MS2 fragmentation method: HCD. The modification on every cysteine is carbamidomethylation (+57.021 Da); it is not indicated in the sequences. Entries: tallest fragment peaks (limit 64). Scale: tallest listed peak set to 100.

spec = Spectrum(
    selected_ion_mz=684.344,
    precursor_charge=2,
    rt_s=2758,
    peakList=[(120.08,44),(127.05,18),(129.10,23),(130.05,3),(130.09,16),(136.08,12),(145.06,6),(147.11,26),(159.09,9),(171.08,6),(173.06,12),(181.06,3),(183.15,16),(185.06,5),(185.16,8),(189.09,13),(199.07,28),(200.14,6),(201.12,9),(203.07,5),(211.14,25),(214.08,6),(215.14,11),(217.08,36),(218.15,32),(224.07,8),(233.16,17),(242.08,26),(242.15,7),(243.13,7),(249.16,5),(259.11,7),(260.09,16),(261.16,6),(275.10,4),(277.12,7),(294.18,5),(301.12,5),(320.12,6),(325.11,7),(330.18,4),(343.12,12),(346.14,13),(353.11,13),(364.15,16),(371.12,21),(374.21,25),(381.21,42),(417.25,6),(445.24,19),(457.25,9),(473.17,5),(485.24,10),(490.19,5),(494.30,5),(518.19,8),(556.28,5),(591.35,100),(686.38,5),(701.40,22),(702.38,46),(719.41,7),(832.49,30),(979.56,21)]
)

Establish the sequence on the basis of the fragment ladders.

Precursor: m/z 684.344; charge: 2+; neutral mass: 1366.673 Da.

y series from the C-terminal end, starting value H2O + H+ (19.018):
y1 147.11: +128.09 = K
y2 218.15: +71.04 = A
y3 381.21: +163.06 = Y
y4 494.30: +113.09 = L/I
y5 591.35: +97.05 = P
y6 719.41: +128.06 = Q
y7 832.49: +113.08 = L/I
y8 979.56: +147.07 = F
Going from the last y ion to the whole peptide (MH+): 388.12 = a stretch that the mass alone does not identify

b-ion ladder, read starting at the N-terminus, from a single proton (1.007):
b2 173.06: +172.05 = a mass that would fit D + G
b3 260.09: +87.03 = S

From b 260.09, y 979.56 and the neutral mass: 129.04 = E

Result: [gap 172.05]SEFLQPLYAK, incomplete where a mass is shown. L = Leu or Ile.

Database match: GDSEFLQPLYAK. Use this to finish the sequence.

Gap 172.05 -> GD (172.048)
The peptide's calculated mass is 1366.677 Da.

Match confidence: 99%
Ion assignments:
mz,ion
147.11,y1
218.15,y2
381.21,y3
494.30,y4
591.35,y5
719.41,y6
832.49,y7
979.56,y8
173.06,b2
260.09,b3
129.10,y1-H2O
130.09,y1-NH3
200.14,y2-H2O
201.12,y2-NH3
702.38,y6-NH3
242.08,b3-H2O
371.12,b4-H2O
518.19,b5-H2O
145.06,a2
183.15,int. PL-CO
185.06,int. DS-H2O
189.09,int. SE-CO
199.07,int. SE-H2O
203.07,int. DS
211.14,int. PL
217.08,int. SE
233.16,int. FL-CO
242.15,int. LQ
259.11,int. EF-H2O
261.16,int. FL
277.12,int. EF
346.14,int. SEF-H2O
364.15,int. SEF
374.21,int. PLY
445.24,int. PLYA
120.08,immonium F
136.08,immonium Y